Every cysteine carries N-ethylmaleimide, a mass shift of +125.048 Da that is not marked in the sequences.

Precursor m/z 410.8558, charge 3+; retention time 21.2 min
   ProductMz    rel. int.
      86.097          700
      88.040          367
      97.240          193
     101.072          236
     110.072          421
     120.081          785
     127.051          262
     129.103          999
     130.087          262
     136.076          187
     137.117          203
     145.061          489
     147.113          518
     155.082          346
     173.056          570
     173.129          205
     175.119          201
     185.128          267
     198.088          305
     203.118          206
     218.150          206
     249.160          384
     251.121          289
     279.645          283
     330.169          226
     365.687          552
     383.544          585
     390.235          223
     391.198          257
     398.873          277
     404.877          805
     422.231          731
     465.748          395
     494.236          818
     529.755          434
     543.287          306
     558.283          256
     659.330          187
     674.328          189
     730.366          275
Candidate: DGAGSHNW(ox)GSVK - 0.35
Assigned peaks: 88.040 = a1, 110.072 = immonium H, 129.103 = y1-18, 130.087 = y1-17, 145.061 = a2, 147.113 = y1, 173.056 = b2, 390.235 = y4, 494.236 = y9^2, 529.755 = y10^2

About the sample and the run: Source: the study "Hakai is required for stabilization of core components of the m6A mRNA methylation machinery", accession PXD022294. This one is from Drosophila melanogaster. The sample: strain: S2R+; material: cells; silac mix: Hakai knockdown (heavy) vs lacZ control knockdown (light), forward. Protein digestion was performed with trypsin. The spectra come from Q Exactive Plus, and fragmentation was by HCD.